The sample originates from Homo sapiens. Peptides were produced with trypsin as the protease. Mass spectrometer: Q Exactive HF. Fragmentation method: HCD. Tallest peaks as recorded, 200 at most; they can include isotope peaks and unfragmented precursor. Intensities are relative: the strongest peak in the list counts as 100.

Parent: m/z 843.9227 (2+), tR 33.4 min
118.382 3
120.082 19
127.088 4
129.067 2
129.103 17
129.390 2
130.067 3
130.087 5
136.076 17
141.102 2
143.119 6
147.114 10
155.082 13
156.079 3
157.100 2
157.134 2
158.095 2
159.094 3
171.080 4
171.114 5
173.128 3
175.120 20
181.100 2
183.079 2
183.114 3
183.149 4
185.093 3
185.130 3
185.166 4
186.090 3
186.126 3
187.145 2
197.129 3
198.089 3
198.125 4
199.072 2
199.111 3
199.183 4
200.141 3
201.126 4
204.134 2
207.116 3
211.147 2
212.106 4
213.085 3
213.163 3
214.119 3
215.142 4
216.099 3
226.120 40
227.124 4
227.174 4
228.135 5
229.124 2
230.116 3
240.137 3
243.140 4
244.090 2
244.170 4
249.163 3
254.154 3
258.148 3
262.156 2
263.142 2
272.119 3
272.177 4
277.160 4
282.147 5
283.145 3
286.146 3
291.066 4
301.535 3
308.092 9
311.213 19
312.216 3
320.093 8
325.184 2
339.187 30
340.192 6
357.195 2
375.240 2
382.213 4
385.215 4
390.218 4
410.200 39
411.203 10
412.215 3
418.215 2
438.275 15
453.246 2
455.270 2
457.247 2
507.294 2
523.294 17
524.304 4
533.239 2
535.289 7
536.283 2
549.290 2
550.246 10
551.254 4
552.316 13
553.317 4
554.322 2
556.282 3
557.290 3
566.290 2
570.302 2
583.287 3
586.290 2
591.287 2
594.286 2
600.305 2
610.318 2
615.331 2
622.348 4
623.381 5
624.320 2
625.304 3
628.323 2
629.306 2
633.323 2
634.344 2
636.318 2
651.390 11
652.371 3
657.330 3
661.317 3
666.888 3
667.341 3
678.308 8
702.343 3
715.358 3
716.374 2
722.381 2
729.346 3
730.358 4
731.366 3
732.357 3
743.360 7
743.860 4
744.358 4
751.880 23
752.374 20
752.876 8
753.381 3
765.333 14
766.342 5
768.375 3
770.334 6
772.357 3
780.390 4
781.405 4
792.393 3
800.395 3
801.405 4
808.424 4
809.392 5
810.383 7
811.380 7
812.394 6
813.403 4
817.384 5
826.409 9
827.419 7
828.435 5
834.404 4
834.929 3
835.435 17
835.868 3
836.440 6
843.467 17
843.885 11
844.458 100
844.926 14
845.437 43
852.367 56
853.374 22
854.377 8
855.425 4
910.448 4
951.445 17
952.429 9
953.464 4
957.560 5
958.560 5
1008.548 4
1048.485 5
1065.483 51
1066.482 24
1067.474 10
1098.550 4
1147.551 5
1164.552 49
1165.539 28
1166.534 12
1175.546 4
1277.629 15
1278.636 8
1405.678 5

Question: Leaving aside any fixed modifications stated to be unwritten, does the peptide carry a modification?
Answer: Yes. Modification list: formylation on the N-terminus and carbamidomethylation on C13.

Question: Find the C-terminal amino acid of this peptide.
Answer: Arginine, R.

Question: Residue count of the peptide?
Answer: Residue count: 16.

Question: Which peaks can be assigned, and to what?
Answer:
mz,ion
175.120,y1 +R
390.218,y3 +SQ
550.246,y4 +C[Carbamidomethyl]
678.308,y5 +Q
765.333,y6 +S
852.367,y7 +S
951.445,y8 +V
1065.483,y9 +N
533.239,y9^2+
1164.552,y10 +V
1277.629,y11 +I
1405.678,y13 +GA
751.880,y14^2+ +P
801.405,y15^2+ +V
185.093,b2 +[Formyl]-GV
282.147,b3 +P
410.200,b5 +GA
523.294,b6 +I
622.348,b7 +V
158.095,y1-17
743.360,y14-17^2+
792.393,y15-18^2+
157.100,a2
254.154,a3
382.213,a5
834.929,prec-18^2+
226.120,PGA internal
438.275,PGAIV internal
552.316,PGAIVN internal
227.124,PGA internal isotope
411.203,b5 isotope
551.254,y4 isotope
553.317,PGAIVN internal isotope
554.322,PGAIVN internal 2nd isotope
743.860,y14-17^2+ isotope
744.358,y14-17^2+ 2nd isotope
766.342,y6 isotope
853.374,y7 isotope
854.377,y7 2nd isotope
1066.482,y9 isotope
1278.636,y11 isotope

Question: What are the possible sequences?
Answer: [Formyl]-GVPGAIVNVSSQC[Carbamidomethyl]SQR
Match probability: 0.90

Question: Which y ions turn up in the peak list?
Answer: y1, y3, y4, y5, y6, y7, y8, y9, y10, y11, y13, y14 and y15.